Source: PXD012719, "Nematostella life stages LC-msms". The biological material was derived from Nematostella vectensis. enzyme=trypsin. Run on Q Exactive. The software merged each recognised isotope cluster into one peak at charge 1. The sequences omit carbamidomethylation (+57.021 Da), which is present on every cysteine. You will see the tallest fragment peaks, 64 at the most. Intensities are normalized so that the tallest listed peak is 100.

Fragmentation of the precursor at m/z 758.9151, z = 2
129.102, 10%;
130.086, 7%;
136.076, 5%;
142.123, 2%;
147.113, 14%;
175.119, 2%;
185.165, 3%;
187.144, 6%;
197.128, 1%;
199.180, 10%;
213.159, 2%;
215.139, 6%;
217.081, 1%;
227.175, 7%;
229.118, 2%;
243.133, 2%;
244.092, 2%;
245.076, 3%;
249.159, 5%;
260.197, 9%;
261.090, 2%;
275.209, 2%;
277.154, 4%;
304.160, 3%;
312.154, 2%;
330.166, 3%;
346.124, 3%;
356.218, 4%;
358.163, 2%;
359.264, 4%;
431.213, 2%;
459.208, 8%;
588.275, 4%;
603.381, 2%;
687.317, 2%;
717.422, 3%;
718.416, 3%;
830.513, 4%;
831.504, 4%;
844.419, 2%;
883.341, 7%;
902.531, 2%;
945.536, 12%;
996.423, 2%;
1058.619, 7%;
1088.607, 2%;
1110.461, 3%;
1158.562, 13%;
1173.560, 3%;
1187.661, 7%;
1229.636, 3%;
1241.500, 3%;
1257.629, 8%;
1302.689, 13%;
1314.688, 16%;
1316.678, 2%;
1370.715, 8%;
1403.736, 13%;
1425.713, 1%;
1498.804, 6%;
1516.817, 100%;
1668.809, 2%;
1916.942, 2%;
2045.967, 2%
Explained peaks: 147.11 -> y1 +K; 260.20 -> y2 +L; 359.26 -> y3 +V; 717.42 -> y6 +SRD; 830.51 -> y7 +L; 945.54 -> y8 +D; 1058.62 -> y9 +I; 1187.66 -> y10 +E; 1302.69 -> y11 +D; 1403.74 -> y12 +T; 215.14 -> b2 +IT; 330.17 -> b3 +D; 459.21 -> b4 +E; 687.32 -> b6 +ID; 1158.56 -> b10; 1257.63 -> b11 +V; 1370.72 -> b12 +L; 129.10 -> y1-H2O; 130.09 -> y1-NH3; 197.13 -> b2-H2O; 312.15 -> b3-H2O; 187.14 -> a2; 431.21 -> a4; 1229.64 -> a11; 1516.82 -> precursor; 346.12 -> TDE internal; 358.16 -> DEI internal
Possible identities:
- ITDEIDLSRDVLK | 0.99
Mods: none | Mass error: +0.8 ppm | Share of listed intensity explained: 68% | Cleavages seen: 10 of 12 | Neutral mass: 1515.816 Da | Residues whose order the peaks leave open: S8-D10